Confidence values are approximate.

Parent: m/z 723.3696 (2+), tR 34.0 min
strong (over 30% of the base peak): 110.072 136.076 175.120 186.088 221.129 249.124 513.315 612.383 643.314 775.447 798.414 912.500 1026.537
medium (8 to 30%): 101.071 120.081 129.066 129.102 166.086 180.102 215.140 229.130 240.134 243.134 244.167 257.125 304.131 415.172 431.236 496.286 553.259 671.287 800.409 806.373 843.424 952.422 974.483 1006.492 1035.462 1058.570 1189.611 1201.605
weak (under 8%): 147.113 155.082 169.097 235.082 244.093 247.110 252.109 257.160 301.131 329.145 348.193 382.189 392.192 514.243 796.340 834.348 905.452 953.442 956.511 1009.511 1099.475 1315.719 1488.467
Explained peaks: 175.12: y1 +R | 513.32: y5 | 612.38: y6 +V | 775.45: y7 +Y | 912.50: y8 +H | 1026.54: y9 +N | 1189.61: y10 +Y | 129.07: b2 +GA | 186.09: b3 +G | 257.13: b4 +A | 671.29: b7 +YNH | 834.35: b8 +Y | 257.16: y2-NH3 | 496.29: y5-NH3 | 1009.51: y9-NH3 | 101.07: a2 | 229.13: a4 | 169.10: int(PA) | 240.13: int(PAA) | 252.11: int(NH) | 301.13: int(HY) | 415.17: int(YNH) | 514.24: int(NHYV) | 110.07: immonium H | 136.08: immonium Y
Interpretation: GAGAYNHYVPAAVR
Reliability: 99%
Modified residues: none; Mass error: +2.4 ppm; Intensity explained: 54%; Bond coverage: 9 of 13; From protein: Glycine dehydrogenase subunit 1 (gcvP1, S5ZVJ8); Observed mass: 1444.725 Da; Residues whose order the peaks leave open: G1-A2, P10-V13

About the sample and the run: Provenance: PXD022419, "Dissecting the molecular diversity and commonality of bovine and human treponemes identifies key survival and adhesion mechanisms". Sample details: organism: Treponema pedis; material: cell pellet. Cleaved with trypsin. Mass spectrometer: Q Exactive.